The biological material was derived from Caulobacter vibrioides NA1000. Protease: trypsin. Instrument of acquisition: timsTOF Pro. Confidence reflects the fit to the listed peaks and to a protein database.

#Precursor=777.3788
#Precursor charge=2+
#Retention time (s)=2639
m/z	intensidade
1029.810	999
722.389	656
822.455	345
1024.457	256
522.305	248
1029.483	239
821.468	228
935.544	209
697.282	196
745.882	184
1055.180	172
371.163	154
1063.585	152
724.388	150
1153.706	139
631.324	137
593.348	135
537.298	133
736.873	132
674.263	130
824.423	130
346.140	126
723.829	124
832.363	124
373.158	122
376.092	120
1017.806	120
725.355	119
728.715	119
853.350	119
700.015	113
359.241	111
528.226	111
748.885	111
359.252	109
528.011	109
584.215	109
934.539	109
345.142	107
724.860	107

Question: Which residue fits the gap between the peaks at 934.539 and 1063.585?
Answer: gap=129.046; residue=glutamate (E); residue mass=129.043

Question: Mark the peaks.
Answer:
mz,ion
722.39,y6
522.31,y4
1063.59,y9
593.35,y5
832.36,b7
359.24,y3
934.54,y8

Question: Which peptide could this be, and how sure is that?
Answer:
1. DLDM(+15.99)ELVEAYLAR (99%)

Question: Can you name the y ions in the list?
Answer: y3, y4, y5, y6, y8 and y9.